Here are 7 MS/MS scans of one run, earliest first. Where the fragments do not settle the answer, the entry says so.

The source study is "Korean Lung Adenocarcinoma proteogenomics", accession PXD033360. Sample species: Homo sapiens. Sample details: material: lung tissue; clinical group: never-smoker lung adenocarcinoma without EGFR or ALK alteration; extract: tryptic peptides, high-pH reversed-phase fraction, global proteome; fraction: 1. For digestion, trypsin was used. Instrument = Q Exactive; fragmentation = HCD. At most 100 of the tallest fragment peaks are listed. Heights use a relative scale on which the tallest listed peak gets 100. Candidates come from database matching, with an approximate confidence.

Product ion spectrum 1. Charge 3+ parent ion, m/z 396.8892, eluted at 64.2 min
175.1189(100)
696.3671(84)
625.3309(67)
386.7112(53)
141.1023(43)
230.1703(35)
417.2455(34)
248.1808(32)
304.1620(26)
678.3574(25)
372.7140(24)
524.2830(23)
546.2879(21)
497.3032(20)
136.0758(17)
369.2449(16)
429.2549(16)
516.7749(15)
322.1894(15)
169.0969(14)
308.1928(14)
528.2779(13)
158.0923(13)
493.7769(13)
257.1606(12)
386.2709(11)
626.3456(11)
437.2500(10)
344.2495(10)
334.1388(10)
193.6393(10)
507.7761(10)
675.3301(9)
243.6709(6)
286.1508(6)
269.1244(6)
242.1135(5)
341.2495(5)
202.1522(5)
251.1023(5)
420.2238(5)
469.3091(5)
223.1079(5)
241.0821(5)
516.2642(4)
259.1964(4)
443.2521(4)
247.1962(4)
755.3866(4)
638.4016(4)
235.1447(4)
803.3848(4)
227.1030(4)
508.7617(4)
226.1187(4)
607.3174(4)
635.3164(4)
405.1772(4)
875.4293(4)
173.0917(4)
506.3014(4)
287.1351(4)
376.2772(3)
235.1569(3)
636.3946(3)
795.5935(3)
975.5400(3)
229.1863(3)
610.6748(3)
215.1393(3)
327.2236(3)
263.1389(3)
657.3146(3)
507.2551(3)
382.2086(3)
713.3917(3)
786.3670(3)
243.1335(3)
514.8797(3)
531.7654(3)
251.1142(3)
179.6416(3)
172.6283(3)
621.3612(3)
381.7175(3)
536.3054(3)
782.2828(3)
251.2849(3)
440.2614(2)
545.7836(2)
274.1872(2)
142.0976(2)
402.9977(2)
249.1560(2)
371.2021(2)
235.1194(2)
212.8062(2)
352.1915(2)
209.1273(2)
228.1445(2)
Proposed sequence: (+229.16)-RQEEIER [70%]; alternatively (+229.16)-RQEELER [25%]
The sequence fits with Ile and with Leu.
Identified fragments for the leading candidate: 158.09 y1-NH3 | 175.12 y1 | 193.64 b1++ | 209.13 y3++ | 230.17 whole tag | 249.16 b2-NH3++ | 286.15 y2-H2O | 287.14 y2-NH3 | 304.16 y2 | 322.19 b3++ | 386.27 b1 | 386.71 b4++ | 417.25 y3 | 443.25 b5++ | 497.30 b2-NH3 | 507.78 b6++ | 528.28 y4-H2O | 546.29 y4 | 626.35 b3-NH3 | 657.31 y5-H2O | 675.33 y5 | 755.39 b4-NH3 | 786.37 y6-NH3 | 803.38 y6

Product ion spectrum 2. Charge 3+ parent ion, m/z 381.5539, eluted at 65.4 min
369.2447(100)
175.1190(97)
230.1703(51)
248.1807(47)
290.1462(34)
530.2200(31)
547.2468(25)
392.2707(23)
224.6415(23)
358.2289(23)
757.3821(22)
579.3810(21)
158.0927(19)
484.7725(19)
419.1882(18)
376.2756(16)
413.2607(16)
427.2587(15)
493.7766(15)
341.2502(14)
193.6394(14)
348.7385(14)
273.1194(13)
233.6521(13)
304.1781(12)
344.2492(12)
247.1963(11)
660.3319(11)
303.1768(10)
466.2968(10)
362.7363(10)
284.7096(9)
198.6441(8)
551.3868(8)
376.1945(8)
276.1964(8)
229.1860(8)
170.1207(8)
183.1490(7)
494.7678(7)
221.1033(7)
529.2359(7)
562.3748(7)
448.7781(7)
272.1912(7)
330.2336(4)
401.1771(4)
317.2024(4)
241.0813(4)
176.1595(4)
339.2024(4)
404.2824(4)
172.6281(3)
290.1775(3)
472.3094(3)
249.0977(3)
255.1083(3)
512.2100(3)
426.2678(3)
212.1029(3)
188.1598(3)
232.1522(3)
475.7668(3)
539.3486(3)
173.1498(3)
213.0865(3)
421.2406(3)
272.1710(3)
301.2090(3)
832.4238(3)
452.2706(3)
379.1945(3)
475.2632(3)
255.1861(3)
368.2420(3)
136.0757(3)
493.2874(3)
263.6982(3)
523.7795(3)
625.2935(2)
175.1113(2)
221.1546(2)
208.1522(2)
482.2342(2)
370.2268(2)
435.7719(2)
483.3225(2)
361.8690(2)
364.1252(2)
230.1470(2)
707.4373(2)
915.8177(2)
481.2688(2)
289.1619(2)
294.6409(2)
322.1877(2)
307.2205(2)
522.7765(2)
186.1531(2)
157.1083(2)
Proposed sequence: (+229.16)-RPLQEDR [99%]
PTMs: a TMT 6/10/11-plex tag on the N-terminus | Intensity explained: 44%
Identified fragments: 157.11 y1-H2O | 158.09 y1-NH3 | 175.12 y1 | 193.64 b1++ | 230.17 whole tag | 233.65 b2-NH3++ | 273.12 y2-NH3 | 290.15 y2 | 339.20 PLQ internal | 362.74 b4++ | 379.19 y6++ | 401.18 y3-H2O | 419.19 y3 | 427.26 b5++ | 466.30 b2-NH3 | 475.77 b6-H2O++ | 483.32 b2 | 484.77 b6++ | 529.24 y4-H2O | 530.22 y4-NH3 | 547.25 y4 | 579.38 b3-NH3 | 660.33 y5 | 707.44 b4-NH3 | 757.38 y6

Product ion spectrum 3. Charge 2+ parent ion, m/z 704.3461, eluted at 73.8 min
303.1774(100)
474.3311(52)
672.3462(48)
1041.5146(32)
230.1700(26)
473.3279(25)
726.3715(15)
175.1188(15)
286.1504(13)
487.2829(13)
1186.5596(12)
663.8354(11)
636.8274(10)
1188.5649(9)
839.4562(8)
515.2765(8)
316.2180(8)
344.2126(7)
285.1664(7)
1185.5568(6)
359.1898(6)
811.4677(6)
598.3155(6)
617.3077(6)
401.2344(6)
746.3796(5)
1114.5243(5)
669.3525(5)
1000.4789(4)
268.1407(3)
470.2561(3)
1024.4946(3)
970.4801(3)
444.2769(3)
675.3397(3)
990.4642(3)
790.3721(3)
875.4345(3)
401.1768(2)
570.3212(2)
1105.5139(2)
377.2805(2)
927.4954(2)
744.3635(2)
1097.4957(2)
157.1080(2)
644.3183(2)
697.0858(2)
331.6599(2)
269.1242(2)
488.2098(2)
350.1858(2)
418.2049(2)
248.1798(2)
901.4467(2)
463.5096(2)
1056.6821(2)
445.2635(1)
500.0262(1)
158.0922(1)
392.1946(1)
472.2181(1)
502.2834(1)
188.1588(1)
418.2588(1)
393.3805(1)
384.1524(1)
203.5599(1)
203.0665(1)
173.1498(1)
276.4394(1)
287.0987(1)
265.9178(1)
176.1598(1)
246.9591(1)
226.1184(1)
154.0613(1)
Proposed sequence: (+229.16)-NGNM(+15.99)AGISDQR [99%]
PTMs: a TMT 6/10/11-plex tag on the N-terminus and oxidation on M4 | Intensity explained: 61%
Identified fragments: 157.11 y1-H2O | 158.09 y1-NH3 | 175.12 y1 | 230.17 whole tag | 285.17 y2-H2O | 286.15 y2-NH3 | 303.18 y2 | 316.22 a1 | 344.21 b1 | 401.18 y3-NH3 | 401.23 b2 | 418.20 y3 | 487.28 a3 | 488.21 y4-NH3 | 515.28 b3 | 598.32 b4-CH4SO | 669.35 b5-CH4SO | 672.35 p-CH4SO++ | 675.34 y6 | 726.37 b6-CH4SO | 746.38 y7 | 790.37 b6 | 839.46 b7-CH4SO | 1000.48 y10-CH4SO | 1041.51 b9-CH4SO | 1105.51 b9

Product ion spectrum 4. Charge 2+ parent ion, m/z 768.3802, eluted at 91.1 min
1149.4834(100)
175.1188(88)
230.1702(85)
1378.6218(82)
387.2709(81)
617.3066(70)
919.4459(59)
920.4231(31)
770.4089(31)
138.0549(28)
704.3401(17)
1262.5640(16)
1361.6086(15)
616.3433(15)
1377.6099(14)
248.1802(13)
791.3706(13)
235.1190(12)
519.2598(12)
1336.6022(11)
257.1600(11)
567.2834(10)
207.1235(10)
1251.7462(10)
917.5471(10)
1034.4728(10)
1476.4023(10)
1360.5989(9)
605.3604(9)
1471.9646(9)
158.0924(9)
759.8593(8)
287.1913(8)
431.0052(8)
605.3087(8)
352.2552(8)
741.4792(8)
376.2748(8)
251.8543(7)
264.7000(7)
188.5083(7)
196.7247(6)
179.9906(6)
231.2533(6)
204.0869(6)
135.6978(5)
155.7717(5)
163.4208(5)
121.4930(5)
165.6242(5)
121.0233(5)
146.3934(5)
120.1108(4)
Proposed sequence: (+229.16)-GSQDSSENDLVR [99%]
PTMs: a TMT 6/10/11-plex tag on the N-terminus | Intensity explained: 59%
Identified fragments: 158.09 y1-NH3 | 175.12 y1 | 230.17 whole tag | 257.16 y2-NH3 | 287.19 b1 | 387.27 y3 | 616.34 y5 | 617.31 b4 | 704.34 b5 | 759.86 p-NH3++ | 791.37 b6 | 919.45 y8 | 920.42 b7 | 1149.48 b9 | 1262.56 b10

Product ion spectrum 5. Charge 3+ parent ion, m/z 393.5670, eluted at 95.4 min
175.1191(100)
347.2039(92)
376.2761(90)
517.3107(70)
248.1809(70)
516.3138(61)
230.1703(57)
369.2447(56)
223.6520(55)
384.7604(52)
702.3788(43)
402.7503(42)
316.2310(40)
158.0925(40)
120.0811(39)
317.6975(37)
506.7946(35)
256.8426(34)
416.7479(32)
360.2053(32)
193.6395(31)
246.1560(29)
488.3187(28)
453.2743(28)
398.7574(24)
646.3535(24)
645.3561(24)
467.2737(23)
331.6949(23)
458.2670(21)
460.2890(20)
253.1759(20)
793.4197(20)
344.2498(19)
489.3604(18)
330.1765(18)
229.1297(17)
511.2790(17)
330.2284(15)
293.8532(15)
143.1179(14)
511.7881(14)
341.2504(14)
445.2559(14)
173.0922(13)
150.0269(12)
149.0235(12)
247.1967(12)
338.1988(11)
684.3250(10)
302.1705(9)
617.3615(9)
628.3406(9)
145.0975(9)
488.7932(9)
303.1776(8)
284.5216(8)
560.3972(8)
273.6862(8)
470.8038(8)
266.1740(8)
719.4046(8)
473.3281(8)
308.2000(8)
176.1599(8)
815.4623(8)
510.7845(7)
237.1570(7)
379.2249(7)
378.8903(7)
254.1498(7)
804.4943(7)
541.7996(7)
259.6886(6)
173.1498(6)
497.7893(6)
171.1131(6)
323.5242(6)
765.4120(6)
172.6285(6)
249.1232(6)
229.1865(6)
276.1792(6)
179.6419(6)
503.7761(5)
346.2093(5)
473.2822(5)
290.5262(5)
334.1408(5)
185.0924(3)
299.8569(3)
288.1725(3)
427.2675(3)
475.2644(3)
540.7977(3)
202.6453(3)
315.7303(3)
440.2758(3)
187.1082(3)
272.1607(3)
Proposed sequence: (+229.16)-RFEGLTAR [99%]
PTMs: a TMT 6/10/11-plex tag on the N-terminus | Intensity explained: 46%
Identified fragments: 120.08 F immonium | 143.12 GL-CO internal | 145.10 TA-CO internal | 158.09 y1-NH3 | 171.11 GL internal | 173.09 TA internal | 175.12 y1 | 193.64 b1++ | 229.13 y2-NH3 | 230.17 whole tag | 246.16 y2 | 254.15 GLT-H2O internal | 272.16 GLT internal | 330.18 y3-NH3 | 331.69 b3++ | 334.14 FEG internal | 347.20 y3 | 360.21 b4++ | 416.75 b5++ | 458.27 b6-H2O++ | 460.29 y4 | 467.27 b6++ | 516.31 b2-NH3 | 517.31 y5 | 628.34 y6-H2O | 645.36 b3-NH3 | 646.35 y6 | 702.38 b4-NH3 | 719.40 b4 | 793.42 y7 | 815.46 b5-NH3

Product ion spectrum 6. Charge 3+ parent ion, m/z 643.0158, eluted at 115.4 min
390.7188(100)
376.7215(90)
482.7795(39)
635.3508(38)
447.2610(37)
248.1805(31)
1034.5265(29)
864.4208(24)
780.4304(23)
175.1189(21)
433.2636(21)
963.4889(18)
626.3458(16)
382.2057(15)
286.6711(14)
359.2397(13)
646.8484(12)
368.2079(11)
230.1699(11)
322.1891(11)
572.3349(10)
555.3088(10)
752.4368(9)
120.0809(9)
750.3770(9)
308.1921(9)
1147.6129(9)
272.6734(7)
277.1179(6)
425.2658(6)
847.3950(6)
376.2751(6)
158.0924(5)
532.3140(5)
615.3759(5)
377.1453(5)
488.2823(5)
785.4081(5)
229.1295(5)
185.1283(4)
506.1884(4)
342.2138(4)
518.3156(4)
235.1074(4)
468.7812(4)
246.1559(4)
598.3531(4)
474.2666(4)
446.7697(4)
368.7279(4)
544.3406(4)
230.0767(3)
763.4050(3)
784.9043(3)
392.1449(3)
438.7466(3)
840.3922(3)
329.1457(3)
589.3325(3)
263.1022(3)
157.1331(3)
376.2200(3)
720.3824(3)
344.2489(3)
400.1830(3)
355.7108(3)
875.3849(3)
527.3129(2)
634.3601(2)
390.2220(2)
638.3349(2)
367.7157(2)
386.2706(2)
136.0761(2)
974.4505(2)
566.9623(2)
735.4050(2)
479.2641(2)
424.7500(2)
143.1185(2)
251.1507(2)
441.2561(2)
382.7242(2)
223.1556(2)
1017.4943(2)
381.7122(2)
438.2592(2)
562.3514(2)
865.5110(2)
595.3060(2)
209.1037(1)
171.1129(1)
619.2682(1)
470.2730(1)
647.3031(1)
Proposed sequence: (+229.16)-RGEAHLAVNDFELAR [99%]
PTMs: a TMT 6/10/11-plex tag on the N-terminus | Intensity explained: 71%
Identified fragments: 120.08 F immonium | 143.12 AV-CO internal | 157.13 LA-CO internal | 158.09 y1-NH3 | 171.11 AV internal | 175.12 y1 | 185.13 LA internal | 209.10 AH internal | 223.16 HL-CO internal | 229.13 y2-NH3 | 230.08 ND internal | 230.17 whole tag | 235.11 DF-CO internal | 246.16 y2 | 251.15 HL internal | 263.10 DF internal | 277.12 FE internal | 286.67 b3++ | 322.19 b4++ | 329.15 VND internal | 342.21 y3-NH3 | 359.24 y3 | 377.15 NDF internal | 381.71 b5-H2O++ | 382.21 b5-NH3++ | 386.27 b1 | 390.72 b5++ | 392.14 DFE internal | 400.18 AVND internal | 438.26 b6-H2O++ | 438.75 b6-NH3++ | 447.26 b6++ | 470.27 y4-H2O | 474.27 b7-NH3++ | 482.78 b7++ | 488.28 y4 | 506.19 NDFE internal | 532.31 b8++ | 544.34 a3 | 555.31 b3-NH3 | 572.33 b3 | 589.33 b9++ | 626.35 b4-NH3 | 635.35 y5 | 638.33 b10-NH3++ | 646.85 b10++ | 720.38 b11++ | 750.38 y6 | 752.44 a5 | 763.41 b5-NH3 | 780.43 b5 | 784.90 b12++ | 785.41 b12++ M+1 | 847.40 y7-NH3 | 864.42 y7 | 963.49 y8 | 1017.49 y9-NH3 | 1034.53 y9 | 1147.61 y10

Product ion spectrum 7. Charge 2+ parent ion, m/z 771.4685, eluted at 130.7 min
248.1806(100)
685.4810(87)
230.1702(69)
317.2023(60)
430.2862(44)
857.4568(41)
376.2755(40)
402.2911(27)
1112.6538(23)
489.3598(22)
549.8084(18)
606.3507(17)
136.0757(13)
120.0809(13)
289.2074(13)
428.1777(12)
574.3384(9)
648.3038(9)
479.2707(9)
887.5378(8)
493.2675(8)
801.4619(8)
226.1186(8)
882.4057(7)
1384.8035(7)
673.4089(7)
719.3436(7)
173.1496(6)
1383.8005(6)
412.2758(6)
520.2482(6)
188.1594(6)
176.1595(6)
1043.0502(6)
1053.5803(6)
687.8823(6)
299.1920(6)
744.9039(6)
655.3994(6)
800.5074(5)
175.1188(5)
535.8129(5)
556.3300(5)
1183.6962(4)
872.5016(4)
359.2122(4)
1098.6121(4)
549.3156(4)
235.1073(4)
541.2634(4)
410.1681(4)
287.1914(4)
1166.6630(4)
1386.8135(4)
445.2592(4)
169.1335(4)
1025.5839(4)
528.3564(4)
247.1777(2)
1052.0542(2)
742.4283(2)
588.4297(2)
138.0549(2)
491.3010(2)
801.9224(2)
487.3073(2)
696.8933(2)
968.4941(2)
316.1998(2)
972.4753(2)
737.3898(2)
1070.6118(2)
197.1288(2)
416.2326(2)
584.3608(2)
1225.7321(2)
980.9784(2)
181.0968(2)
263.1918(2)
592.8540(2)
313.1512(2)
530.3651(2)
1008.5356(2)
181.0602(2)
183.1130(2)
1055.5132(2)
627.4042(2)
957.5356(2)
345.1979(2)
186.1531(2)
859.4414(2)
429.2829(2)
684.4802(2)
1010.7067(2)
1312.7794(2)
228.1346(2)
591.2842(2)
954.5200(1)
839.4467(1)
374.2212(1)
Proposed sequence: (+229.16)-SLPQSDPVLK(+229.16) [99%]
PTMs: a TMT 6/10/11-plex tag on the N-terminus and a TMT 6/10/11-plex tag on K10 | Intensity explained: 55%
Identified fragments: 169.13 PV-CO internal | 197.13 PV internal | 226.12 PQ internal | 230.17 whole tag | 289.21 a1 | 313.15 PQS internal | 317.20 b1 | 376.28 y1 | 402.29 a2 | 412.28 b2-H2O | 428.18 PQSD internal | 430.29 b2 | 489.36 y2 | 588.43 y3 | 627.40 a4 | 655.40 b4 | 685.48 y4 | 742.43 b5 | 800.51 y5 | 839.45 b6-H2O | 857.46 b6 | 887.54 y6 | 1025.58 a8 | 1053.58 b8 | 1112.65 y8 | 1166.66 b9 | 1225.73 y9